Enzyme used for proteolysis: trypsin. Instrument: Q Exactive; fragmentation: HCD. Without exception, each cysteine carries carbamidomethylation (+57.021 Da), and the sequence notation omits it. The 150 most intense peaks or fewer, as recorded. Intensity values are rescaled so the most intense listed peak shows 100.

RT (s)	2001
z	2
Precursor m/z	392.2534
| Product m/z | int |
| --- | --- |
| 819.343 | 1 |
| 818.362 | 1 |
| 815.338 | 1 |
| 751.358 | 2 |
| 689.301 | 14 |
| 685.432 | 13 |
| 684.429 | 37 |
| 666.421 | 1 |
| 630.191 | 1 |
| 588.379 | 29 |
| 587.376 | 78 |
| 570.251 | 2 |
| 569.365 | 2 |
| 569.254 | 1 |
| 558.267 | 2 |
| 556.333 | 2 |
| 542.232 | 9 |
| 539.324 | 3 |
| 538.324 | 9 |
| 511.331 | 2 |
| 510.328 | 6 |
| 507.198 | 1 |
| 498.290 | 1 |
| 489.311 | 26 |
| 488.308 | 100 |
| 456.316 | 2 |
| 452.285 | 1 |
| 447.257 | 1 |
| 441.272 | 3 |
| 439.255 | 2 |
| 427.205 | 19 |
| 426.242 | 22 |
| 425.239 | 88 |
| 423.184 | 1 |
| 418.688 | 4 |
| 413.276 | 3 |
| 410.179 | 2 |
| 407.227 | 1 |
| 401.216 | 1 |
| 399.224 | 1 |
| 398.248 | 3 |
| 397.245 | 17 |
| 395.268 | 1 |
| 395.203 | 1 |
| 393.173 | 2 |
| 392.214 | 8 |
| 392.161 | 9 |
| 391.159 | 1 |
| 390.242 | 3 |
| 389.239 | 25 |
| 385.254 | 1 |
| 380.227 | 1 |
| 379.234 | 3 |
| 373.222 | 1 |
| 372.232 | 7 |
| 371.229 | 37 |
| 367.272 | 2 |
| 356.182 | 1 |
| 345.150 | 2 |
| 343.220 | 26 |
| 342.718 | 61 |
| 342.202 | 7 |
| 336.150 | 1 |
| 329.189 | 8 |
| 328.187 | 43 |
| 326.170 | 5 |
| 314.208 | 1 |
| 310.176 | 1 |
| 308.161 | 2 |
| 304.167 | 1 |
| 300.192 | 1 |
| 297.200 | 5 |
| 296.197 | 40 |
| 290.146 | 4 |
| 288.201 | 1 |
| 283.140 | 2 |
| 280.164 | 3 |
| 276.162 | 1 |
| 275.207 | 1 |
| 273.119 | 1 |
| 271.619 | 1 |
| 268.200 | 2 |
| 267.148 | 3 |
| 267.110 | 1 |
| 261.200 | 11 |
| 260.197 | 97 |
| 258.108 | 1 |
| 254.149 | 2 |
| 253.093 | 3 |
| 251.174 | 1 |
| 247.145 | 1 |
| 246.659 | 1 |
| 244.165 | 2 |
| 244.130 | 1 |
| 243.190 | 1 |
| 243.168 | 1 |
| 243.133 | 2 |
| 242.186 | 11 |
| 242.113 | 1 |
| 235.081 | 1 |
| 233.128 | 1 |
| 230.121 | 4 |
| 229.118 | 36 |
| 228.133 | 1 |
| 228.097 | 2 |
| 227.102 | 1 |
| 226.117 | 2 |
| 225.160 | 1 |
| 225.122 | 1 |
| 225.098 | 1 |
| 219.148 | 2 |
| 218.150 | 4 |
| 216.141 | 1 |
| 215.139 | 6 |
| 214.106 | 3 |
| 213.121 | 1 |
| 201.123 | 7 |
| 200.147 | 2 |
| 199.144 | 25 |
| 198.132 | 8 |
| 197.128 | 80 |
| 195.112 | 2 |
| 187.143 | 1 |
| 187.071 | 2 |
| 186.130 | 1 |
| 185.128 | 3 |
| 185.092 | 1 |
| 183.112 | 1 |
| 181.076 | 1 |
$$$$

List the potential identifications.
VPVVEIK
ID confidence: 99%

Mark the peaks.
y_2 260.197, y_3 389.239, y_4 488.308, y_5 587.376, y_6 684.429, y_6^2+ 342.718, b_2 197.128, b_3 296.197, b_4 395.268, y_2-18 242.186, y_2-17 243.168, y_3-18 371.229, y_5-18 569.365, y_6-18 666.421, a_3 268.200, a_4 367.272, internal VV 199.144, internal VE-28 201.123, internal EI-28 215.139, internal EI-18 225.122, internal VE 229.118, internal EI 243.133, internal VVE-18 310.176, internal VVE 328.187, internal VEI 342.202, internal PVVE 425.239, internal VVEI 441.272, internal PVVEI 538.324, b_2 iso1 198.132, internal VV iso1 200.147, internal EI-28 iso1 216.141, internal VE iso1 230.121, y_2-18 iso1 243.190, y_2 iso1 261.200, b_3 iso1 297.200, internal VVE iso1 329.189, y_6^2+ iso1 343.220, y_3-18 iso1 372.232, y_3 iso1 390.242, internal PVVE iso1 426.242, y_4 iso1 489.311, internal PVVEI iso1 539.324, y_5 iso1 588.379, y_6 iso1 685.432

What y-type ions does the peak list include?
y2, y3, y4, y5 and y6.

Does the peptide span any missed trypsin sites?
No, none.

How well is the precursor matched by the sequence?
Theoretical m/z 392.2524; mass error +2.6 ppm.